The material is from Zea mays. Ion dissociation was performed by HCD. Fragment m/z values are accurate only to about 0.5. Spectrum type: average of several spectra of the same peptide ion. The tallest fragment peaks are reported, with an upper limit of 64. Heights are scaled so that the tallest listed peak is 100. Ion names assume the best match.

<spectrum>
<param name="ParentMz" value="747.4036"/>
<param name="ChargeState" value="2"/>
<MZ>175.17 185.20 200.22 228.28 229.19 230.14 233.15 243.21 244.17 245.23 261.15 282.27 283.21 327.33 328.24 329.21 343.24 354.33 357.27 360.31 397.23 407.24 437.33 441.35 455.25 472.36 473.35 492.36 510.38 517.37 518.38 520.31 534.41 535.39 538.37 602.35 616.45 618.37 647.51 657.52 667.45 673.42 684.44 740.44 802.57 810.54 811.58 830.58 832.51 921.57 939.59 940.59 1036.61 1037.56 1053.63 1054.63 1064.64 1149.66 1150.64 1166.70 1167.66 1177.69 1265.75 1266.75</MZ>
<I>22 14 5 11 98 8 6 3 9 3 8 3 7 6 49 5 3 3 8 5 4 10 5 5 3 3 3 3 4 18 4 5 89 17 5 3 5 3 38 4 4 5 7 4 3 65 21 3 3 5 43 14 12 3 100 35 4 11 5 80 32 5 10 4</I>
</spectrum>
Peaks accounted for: 175.17 = y1, 437.33 = y3, 534.41 = y4, 647.51 = y5, 810.54 = y6, 939.59 = y7, 1053.63 = y8, 1166.70 = y9, 1265.75 = y10, 229.19 = b2, 328.24 = b3, 441.35 = b4, 684.44 = b6, 517.37 = y4-NH3, 921.57 = y7-H2O, 1036.61 = y8-NH3, 1149.66 = y9-NH3, 538.37 = b5-NH3, 667.45 = b6-NH3, 830.58 = b7-NH3, 518.38 = y4-NH3 13C, 535.39 = y4 13C, 811.58 = y6 13C, 940.59 = y7 13C, 1037.56 = y8-NH3 13C, 1054.63 = y8 13C, 1150.64 = y9-NH3 13C, 1167.66 = y9 13C, 1266.75 = y10 13C
Top hit: DLVLNEYLPYVR (almost certain, 99%)
Modified residues: none | Formula: C70H108N16O20 | Bond coverage: 9 of 11 | Stretches of unproven order: D1-L2, Y10-V11